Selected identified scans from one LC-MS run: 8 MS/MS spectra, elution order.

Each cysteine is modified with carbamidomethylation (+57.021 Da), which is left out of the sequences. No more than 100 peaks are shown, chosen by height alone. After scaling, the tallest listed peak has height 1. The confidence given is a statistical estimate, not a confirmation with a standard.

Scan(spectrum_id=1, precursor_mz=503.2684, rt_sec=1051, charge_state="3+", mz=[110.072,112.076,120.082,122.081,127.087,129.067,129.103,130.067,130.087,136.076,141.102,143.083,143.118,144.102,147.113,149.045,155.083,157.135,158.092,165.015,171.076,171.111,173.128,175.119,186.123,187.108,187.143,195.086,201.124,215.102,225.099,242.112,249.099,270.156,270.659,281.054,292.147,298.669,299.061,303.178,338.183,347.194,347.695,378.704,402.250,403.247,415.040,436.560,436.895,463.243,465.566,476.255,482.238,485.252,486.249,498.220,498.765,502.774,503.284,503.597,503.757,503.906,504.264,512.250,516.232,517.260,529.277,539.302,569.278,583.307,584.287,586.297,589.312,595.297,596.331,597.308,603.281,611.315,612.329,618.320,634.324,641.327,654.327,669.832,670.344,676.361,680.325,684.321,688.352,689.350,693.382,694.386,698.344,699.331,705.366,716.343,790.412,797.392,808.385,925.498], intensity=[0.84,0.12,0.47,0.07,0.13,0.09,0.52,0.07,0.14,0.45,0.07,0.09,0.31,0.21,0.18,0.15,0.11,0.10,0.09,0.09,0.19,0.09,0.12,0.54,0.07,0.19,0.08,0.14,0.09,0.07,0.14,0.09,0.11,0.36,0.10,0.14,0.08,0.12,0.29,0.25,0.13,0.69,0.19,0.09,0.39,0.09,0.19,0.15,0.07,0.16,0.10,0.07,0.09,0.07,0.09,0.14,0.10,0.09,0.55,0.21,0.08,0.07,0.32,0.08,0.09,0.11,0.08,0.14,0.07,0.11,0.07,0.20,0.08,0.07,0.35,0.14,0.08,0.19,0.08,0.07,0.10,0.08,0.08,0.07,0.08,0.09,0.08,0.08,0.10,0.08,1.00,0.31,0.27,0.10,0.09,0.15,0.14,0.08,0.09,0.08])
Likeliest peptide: ISHGSFSVPGHVAGR (99%)
Backbone bonds with an ion: 10 of 14 | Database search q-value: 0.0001 | Taxon: Homo sapiens
Explained peaks: 175.119 (y1 +R) | 303.178 (y3 +AG) | 402.250 (y4 +V) | 539.302 (y5 +H) | 270.156 (y5++) | 596.331 (y6 +G) | 298.669 (y6++) | 693.382 (y7 +P) | 347.194 (y7++) | 654.327 (y13++) | 436.560 (y13+++) | 201.124 (b2 +IS) | 338.183 (b3 +H) | 482.238 (b5 +GS) | 716.343 (b7 +FS) | 485.252 (b10++ +VPG) | 158.092 (y1-NH3) | 676.361 (y7-NH3) | 797.392 (b8-H2O) | 173.128 (a2) | 110.072 (immonium H) | 120.082 (immonium F) | 270.659 (y5++ isotope) | 347.695 (y7++ isotope) | 436.895 (y13+++ isotope) | 694.386 (y7 isotope)

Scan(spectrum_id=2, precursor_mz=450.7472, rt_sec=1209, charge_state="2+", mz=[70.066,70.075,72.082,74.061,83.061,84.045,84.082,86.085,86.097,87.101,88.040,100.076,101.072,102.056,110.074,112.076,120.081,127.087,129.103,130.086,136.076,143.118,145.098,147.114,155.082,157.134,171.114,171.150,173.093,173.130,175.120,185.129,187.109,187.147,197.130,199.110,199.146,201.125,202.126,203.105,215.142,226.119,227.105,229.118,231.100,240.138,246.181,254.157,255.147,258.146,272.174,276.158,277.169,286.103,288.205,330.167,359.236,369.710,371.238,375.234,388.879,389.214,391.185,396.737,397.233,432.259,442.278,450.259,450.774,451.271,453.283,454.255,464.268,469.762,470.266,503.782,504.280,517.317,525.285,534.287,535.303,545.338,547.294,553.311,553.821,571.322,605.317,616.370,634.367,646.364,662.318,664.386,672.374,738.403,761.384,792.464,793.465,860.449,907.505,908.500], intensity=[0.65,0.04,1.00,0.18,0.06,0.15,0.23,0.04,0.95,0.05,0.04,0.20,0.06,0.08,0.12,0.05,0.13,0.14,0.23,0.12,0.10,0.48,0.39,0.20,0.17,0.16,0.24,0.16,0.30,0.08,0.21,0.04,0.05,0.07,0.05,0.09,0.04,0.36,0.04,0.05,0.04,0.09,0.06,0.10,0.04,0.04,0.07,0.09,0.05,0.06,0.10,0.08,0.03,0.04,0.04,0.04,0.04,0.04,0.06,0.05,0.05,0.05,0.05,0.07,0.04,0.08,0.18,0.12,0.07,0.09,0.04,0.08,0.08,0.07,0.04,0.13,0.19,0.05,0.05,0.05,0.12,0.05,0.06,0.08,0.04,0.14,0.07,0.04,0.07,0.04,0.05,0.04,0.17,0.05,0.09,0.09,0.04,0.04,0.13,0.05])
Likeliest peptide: DLTEAVPR (99%)
Backbone bonds with an ion: 6 of 7 | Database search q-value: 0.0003 | Taxon: Homo sapiens
Explained peaks: 175.120 (y1 +R) | 272.174 (y2 +P) | 371.238 (y3 +V) | 442.278 (y4 +A) | 571.322 (y5 +E) | 672.374 (y6 +T) | 229.118 (b2 +DL) | 330.167 (b3 +T) | 255.147 (y2-NH3) | 553.311 (y5-H2O) | 88.040 (a1) | 201.125 (a2) | 70.066 (immonium P) | 72.082 (immonium V) | 74.061 (immonium T) | 84.045 (immonium E-H2O) | 86.097 (immonium L/I) | 102.056 (immonium E) | 87.101 (immonium L/I isotope) | 202.126 (a2 isotope)

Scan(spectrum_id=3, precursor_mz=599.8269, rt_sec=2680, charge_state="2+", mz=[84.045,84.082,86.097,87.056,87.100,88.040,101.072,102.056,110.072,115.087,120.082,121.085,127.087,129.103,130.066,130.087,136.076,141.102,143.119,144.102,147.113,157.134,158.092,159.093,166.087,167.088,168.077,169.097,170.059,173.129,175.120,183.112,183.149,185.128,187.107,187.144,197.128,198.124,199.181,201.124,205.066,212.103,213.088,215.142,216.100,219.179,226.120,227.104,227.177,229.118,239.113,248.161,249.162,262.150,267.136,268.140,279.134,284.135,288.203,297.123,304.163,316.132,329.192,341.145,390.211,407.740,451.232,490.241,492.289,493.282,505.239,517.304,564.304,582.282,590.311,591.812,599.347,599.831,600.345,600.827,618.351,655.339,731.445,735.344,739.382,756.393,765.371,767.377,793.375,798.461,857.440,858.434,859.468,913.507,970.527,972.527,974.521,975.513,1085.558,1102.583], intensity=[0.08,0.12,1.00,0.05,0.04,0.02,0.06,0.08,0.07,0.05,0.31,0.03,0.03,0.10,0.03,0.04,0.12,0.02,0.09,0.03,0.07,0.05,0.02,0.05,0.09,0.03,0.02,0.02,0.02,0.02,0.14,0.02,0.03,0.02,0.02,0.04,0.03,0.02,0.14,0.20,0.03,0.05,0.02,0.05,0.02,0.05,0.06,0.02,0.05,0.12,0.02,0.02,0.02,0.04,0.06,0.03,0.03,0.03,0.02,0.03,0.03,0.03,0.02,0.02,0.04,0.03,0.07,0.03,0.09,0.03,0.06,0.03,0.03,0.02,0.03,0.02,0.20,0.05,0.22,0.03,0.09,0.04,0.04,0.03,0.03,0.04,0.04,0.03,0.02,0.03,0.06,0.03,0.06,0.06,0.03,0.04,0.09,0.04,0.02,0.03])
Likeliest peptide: DLLTTYPFTK (99%)
Backbone bonds with an ion: 5 of 9 | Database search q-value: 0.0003 | Taxon: Homo sapiens
Explained peaks: 147.113 (y1 +K) | 248.161 (y2 +T) | 756.393 (y6) | 857.440 (y7 +T) | 970.527 (y8 +L) | 229.118 (b2 +DL) | 129.103 (y1-H2O) | 130.087 (y1-NH3) | 88.040 (a1) | 201.124 (a2) | 84.082 (immonium K-NH3) | 86.097 (immonium L/I) | 120.082 (immonium F) | 136.076 (immonium Y) | 87.100 (immonium L/I isotope) | 121.085 (immonium F isotope)

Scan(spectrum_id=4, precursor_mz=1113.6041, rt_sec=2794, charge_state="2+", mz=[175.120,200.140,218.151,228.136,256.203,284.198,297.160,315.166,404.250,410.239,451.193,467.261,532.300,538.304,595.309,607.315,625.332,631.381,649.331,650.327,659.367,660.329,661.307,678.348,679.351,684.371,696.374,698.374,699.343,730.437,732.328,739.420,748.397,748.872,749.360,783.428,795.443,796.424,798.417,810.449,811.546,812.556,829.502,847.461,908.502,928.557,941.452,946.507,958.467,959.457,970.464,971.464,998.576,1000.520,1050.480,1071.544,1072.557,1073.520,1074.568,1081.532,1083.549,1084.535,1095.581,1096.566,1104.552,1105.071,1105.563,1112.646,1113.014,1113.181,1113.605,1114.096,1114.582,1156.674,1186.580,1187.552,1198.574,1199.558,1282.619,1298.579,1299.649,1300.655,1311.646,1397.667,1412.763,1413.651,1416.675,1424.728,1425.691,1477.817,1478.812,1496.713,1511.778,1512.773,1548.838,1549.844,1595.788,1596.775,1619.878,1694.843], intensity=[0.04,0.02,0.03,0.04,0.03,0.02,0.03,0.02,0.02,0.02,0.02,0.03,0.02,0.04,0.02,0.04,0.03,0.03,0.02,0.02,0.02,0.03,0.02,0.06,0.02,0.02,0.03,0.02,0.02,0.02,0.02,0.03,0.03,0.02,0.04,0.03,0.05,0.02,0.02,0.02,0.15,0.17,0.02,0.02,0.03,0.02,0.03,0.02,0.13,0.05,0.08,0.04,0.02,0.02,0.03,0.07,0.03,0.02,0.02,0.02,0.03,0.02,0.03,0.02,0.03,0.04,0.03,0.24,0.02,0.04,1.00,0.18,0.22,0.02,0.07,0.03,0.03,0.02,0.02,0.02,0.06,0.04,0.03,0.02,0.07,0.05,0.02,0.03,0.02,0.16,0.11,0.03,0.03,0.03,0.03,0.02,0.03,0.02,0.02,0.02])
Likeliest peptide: NLSYEAAPSHEVVVVVQSVAK (99%)
Backbone bonds with an ion: 13 of 20 | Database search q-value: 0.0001 | Taxon: Homo sapiens
Explained peaks: 218.151 (y2 +AK) | 404.250 (y4 +SV) | 532.300 (y5 +Q) | 631.381 (y6 +V) | 730.437 (y7 +V) | 829.502 (y8 +V) | 1156.674 (y11 +EVV) | 1477.817 (y14 +PSH) | 739.420 (y14++) | 1548.838 (y15 +A) | 1619.878 (y16 +A) | 810.449 (y16++) | 228.136 (b2 +NL) | 315.166 (b3 +S) | 749.360 (b7) | 1298.579 (b12) | 1397.667 (b13 +V) | 699.343 (b13++) | 1496.713 (b14 +V) | 748.872 (b14++) | 1595.788 (b15 +V) | 798.417 (b15++) | 1694.843 (b16 +V) | 297.160 (b3-H2O) | 732.328 (b7-NH3) | 200.140 (a2) | 1105.071 (precursor-NH3++) | 451.193 (int. PSHE) | 1105.563 (precursor-NH3++ isotope) | 1478.812 (y14 isotope) | 1549.844 (y15 isotope)

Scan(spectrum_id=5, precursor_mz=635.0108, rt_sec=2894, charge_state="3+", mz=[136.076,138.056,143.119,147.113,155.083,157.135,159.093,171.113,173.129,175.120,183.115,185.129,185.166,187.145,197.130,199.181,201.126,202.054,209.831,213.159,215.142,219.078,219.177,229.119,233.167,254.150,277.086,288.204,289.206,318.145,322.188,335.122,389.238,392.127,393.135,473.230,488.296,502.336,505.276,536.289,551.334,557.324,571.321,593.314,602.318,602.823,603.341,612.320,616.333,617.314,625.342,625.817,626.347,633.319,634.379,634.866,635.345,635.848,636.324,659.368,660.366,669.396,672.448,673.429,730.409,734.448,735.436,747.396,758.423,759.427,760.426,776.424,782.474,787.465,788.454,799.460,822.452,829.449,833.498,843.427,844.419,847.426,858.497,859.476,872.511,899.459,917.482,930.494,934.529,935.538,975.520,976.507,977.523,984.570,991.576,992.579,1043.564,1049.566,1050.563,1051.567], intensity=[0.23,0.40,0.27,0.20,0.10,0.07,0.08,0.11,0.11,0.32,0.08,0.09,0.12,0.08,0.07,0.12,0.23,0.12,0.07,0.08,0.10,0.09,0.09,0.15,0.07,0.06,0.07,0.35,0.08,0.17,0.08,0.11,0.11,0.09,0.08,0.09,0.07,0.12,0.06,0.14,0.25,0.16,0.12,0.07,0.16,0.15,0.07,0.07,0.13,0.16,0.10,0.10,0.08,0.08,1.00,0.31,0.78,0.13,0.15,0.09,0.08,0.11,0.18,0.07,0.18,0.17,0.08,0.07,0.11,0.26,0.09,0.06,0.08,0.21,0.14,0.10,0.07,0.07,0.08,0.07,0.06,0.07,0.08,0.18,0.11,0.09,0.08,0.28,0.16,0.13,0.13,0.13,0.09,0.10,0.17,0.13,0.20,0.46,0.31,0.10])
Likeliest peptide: GIGNGFPM[Oxidation]AAVITTPEIAK (90%)
Backbone bonds with an ion: 5 of 18 | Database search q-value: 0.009 | Taxon: Homo sapiens
Explained peaks: 147.113 (y1 +K) | 557.324 (y5) | 759.427 (y7 +TT) | 872.511 (y8 +I) | 171.113 (b2 +GI) | 201.126 (y2-NH3) | 143.119 (a2) | 760.426 (y7 isotope)

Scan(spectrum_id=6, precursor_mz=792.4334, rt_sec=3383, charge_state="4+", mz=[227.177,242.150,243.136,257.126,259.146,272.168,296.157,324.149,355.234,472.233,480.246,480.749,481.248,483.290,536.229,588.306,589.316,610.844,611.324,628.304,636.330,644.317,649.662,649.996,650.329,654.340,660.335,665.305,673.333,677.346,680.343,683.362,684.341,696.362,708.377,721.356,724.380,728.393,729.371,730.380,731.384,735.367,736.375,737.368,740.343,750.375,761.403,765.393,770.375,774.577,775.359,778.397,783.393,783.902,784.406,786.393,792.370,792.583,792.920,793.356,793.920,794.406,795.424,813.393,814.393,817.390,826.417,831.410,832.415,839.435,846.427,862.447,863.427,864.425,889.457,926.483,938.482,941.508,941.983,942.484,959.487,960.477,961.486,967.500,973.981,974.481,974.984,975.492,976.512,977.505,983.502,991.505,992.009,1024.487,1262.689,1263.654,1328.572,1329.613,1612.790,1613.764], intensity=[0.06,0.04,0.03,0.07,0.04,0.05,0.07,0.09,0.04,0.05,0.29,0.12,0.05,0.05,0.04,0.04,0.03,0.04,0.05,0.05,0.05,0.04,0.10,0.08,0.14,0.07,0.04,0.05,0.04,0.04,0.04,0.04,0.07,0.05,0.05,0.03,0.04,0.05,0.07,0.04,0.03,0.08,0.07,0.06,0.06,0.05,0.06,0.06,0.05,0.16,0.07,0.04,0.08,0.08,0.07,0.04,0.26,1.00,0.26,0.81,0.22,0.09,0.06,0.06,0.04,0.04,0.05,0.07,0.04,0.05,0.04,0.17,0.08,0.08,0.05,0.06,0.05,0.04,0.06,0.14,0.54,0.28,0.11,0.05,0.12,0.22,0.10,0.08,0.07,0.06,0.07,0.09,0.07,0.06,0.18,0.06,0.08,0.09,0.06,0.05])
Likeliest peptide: LIQQPQNASM[Oxidation]FVNRPALGILPPENFVEK (90%)
Backbone bonds with an ion: 8 of 27 | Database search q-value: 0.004 | Taxon: Homo sapiens
Explained peaks: 636.330 (y5) | 765.393 (y6 +E) | 862.447 (y7 +P) | 959.487 (y8 +P) | 480.246 (y8++) | 227.177 (b2 +LI) | 355.234 (b3 +Q) | 483.290 (b4 +Q) | 991.505 (b18++) | 480.749 (y8++ isotope) | 481.248 (y8++ 2nd isotope) | 992.009 (b18++ isotope)

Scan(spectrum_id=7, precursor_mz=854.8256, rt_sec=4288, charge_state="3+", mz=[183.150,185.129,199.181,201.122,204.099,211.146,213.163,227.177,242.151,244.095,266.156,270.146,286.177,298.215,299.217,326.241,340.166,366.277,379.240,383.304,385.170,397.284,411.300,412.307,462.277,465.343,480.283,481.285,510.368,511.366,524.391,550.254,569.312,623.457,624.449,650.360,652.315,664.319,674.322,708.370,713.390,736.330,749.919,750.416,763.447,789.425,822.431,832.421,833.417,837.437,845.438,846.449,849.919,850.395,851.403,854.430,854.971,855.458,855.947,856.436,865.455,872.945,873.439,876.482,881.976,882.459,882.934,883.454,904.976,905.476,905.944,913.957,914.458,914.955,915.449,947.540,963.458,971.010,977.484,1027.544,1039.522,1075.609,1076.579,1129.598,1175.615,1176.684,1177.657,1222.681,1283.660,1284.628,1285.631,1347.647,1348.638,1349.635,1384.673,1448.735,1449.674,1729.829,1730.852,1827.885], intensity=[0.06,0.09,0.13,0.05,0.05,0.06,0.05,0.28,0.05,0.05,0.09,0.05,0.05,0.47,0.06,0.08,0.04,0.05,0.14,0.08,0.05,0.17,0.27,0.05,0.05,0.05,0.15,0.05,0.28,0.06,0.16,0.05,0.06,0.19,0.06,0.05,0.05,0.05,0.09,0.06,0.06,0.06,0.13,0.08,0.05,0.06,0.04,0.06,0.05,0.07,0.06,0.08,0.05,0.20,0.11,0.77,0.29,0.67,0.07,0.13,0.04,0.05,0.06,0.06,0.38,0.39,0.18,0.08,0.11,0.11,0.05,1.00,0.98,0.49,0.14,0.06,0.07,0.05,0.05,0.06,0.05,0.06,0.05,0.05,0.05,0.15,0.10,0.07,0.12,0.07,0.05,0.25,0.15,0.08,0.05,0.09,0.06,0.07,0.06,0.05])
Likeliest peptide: LLALLVIPPAITPGTDQLGM[Oxidation]FTHK (90%)
Backbone bonds with an ion: 11 of 23 | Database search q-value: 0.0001 | Taxon: Homo sapiens
Explained peaks: 340.166 (y5++) | 736.330 (y6 +G) | 977.484 (y8 +QL) | 1347.647 (y12) | 674.322 (y12++) | 1729.829 (y16) | 913.957 (y17++ +P) | 1076.579 (y20++ +LVI) | 227.177 (b2 +LL) | 298.215 (b3 +A) | 411.300 (b4 +L) | 524.391 (b5 +L) | 623.457 (b6 +V) | 856.436 (y16-H2O++) | 199.181 (a2) | 383.304 (a4) | 286.177 (int. AIT) | 397.284 (int. ALLV) | 480.283 (int. PPAIT) | 299.217 (b3 isotope) | 412.307 (b4 isotope) | 481.285 (int. PPAIT isotope) | 914.458 (y17++ isotope) | 914.955 (y17++ 2nd isotope) | 915.449 (y17++ 3rd isotope)

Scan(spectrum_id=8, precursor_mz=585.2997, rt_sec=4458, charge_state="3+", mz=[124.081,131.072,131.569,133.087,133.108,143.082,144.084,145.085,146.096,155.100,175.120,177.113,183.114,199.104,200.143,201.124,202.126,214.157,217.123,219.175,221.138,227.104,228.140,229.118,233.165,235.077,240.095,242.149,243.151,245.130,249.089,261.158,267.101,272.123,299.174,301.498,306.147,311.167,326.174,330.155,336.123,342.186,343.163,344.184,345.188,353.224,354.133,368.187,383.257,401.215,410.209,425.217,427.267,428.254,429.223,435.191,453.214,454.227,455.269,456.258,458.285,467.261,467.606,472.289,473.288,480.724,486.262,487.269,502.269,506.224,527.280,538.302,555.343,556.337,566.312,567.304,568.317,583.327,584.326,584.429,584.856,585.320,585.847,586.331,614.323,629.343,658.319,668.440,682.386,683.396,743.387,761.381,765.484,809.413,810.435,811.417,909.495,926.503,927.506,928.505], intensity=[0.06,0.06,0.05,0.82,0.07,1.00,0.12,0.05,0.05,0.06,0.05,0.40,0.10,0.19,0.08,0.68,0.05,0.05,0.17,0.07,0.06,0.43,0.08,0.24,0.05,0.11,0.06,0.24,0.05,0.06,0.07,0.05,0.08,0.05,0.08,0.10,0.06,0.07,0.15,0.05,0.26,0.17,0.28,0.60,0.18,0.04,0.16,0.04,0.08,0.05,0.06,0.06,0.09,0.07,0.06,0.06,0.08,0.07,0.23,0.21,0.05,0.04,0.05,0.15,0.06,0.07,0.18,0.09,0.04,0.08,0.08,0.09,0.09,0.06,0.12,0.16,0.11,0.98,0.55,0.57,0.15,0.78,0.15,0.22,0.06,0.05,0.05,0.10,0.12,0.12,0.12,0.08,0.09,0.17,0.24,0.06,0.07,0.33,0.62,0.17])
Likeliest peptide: DINLASFIEQVAVSM[Oxidation]T (90%)
Backbone bonds with an ion: 7 of 15 | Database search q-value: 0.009 | Taxon: Homo sapiens
Explained peaks: 267.101 (y2 +M[Oxidation]T) | 354.133 (y3 +S) | 229.118 (b2 +DI) | 343.163 (b3 +N) | 527.280 (b5 +LA) | 614.323 (b6 +S) | 761.381 (b7 +F) | 249.089 (y2-H2O) | 336.123 (y3-H2O) | 435.191 (y4-H2O) | 506.224 (y5-H2O) | 201.124 (a2) | 202.126 (a2 isotope)

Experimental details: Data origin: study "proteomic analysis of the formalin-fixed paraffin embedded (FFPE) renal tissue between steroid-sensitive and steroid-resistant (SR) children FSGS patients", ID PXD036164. Species: Homo sapiens. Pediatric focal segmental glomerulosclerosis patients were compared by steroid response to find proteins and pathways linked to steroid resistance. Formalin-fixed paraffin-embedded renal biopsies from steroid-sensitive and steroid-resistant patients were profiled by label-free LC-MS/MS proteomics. Experimental condition: material: kidney biopsy, formalin-fixed paraffin-embedded; clinical group: focal segmental glomerulosclerosis (children). Digestion was done with trypsin. Data were collected with HCD fragmentation on Q Exactive HF.